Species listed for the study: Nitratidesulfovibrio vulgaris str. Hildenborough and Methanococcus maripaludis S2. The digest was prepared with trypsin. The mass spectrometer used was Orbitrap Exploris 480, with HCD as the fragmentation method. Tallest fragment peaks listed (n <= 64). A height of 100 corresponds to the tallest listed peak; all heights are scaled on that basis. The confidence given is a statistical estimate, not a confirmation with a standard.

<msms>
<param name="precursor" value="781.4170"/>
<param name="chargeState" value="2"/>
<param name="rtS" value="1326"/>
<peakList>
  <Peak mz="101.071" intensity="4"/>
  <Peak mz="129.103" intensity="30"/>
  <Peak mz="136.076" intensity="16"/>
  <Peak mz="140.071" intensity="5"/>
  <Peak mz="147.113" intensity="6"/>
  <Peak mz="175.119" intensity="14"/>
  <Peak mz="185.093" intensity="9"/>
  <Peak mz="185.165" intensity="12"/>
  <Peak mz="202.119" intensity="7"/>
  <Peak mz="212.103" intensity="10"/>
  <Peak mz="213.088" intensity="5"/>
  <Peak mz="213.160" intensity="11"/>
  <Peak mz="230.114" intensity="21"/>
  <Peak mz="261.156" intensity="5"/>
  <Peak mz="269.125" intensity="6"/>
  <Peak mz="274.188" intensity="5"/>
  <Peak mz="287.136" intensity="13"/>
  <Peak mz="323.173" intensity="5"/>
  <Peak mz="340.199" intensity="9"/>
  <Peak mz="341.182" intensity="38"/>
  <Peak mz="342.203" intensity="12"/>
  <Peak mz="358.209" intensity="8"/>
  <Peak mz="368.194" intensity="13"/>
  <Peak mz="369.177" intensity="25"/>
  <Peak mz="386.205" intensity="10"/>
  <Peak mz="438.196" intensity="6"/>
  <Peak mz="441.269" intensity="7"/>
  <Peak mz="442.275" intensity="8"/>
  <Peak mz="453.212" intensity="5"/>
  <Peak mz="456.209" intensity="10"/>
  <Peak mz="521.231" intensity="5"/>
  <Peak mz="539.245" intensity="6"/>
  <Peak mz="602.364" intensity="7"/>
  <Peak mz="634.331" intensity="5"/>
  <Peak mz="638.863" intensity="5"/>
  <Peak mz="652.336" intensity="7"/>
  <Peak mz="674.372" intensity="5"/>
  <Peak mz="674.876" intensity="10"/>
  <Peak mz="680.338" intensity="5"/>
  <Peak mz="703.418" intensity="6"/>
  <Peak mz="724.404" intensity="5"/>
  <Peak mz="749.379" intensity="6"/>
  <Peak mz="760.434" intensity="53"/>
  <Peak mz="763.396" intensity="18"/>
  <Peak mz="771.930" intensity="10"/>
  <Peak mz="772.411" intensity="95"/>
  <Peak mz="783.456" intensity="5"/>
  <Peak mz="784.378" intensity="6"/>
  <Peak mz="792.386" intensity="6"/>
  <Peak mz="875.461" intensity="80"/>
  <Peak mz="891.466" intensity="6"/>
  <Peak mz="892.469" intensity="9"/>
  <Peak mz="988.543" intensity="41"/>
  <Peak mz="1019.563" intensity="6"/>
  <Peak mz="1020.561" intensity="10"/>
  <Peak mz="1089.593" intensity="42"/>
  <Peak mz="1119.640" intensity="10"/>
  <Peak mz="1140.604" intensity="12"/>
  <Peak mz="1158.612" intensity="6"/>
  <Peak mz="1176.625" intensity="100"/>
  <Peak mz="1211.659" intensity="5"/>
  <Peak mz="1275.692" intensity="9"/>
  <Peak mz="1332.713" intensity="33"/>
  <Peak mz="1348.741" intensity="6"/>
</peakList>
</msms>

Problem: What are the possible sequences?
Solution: QTGVSTIDGTNTLVR
Match probability: 99%

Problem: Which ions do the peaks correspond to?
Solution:
a1 101.071
y1 175.119
int(LV-CO) 185.165
a2 202.119
b2-H2O 212.103
b2-NH3 213.088
int(LV) 213.160
b2 230.114
b3-H2O 269.125
y2 274.188
b3 287.136
a4 358.209
b4-H2O 368.194
b4-NH3 369.177
b4 386.205
b5-NH3 456.209
y5 602.364
y6 703.418
y7 760.434
prec-H2O^2 772.411
y8 875.461
y9 988.543
y10 1089.593
y11-H2O 1158.612
y11 1176.625
y12 1275.692
y13 1332.713

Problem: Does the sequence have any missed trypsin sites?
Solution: It has none.

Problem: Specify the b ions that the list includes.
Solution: b2, b3 and b4.

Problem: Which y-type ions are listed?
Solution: y1, y2, y5, y6, y7, y8, y9, y10, y11, y12 and y13.